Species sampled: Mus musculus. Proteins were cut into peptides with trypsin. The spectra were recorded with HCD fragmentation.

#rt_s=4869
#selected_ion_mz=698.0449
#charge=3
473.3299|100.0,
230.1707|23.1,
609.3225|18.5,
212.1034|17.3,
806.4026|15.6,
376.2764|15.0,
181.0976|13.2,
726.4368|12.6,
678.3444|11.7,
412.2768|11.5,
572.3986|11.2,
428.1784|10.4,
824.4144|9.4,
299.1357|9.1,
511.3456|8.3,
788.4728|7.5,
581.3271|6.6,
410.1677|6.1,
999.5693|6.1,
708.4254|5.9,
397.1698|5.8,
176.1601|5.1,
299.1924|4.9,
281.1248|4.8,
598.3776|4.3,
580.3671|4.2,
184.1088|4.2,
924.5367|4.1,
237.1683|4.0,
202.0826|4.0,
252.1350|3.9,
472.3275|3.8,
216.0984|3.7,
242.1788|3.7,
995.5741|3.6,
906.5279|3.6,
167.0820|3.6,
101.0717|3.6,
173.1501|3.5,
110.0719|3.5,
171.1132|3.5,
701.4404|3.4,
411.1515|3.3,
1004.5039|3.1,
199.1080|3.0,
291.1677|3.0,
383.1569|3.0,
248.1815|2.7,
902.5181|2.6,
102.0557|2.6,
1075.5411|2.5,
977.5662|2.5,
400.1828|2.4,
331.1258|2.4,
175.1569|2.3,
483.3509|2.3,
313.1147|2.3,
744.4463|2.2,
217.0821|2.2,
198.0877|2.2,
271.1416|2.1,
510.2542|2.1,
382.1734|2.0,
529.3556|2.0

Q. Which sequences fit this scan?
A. [TMT6plex]-S[Phospho]LVSQPTAPNSEVPK[TMT6plex] (confidence 99%)

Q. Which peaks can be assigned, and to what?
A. 101.07 = imm Q, 102.06 = imm E, 171.11 = internal-PT-28, 181.10 = internal-PT-18, 184.11 = internal-PN-28, 198.09 = internal-SQ-18, 199.11 = internal-PT, 202.08 = internal-NS, 212.10 = internal-PN, 216.10 = internal-SQ, 217.08 = internal-SE, 230.17 = whole tag, 237.17 = y2(2+), 281.12 = internal-PNS-18, 299.14 = internal-PNS, 313.11 = internal-NSE-18, 331.13 = internal-NSE, 376.28 = y1, 397.17 = b1, 412.28 = b2-98, 428.18 = internal-PNSE, 473.33 = y2, 510.25 = b2, 511.35 = b3-98, 572.40 = y3, 581.33 = a3, 598.38 = b4-98, 609.32 = b3, 678.34 = b4-18, 701.44 = y4, 726.44 = b5-98, 788.47 = y5, 806.40 = b5-18, 824.41 = b5, 902.52 = y6, 924.54 = b7-98, 995.57 = b8-98, 999.57 = y7, 1004.50 = b7-18, 1075.54 = b8-18

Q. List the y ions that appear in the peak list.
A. y1, y2, y3, y4, y5, y6 and y7.

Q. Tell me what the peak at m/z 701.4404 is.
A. m/z 701.4404 is y4: the last 4 residues (EVPK), charge 1+.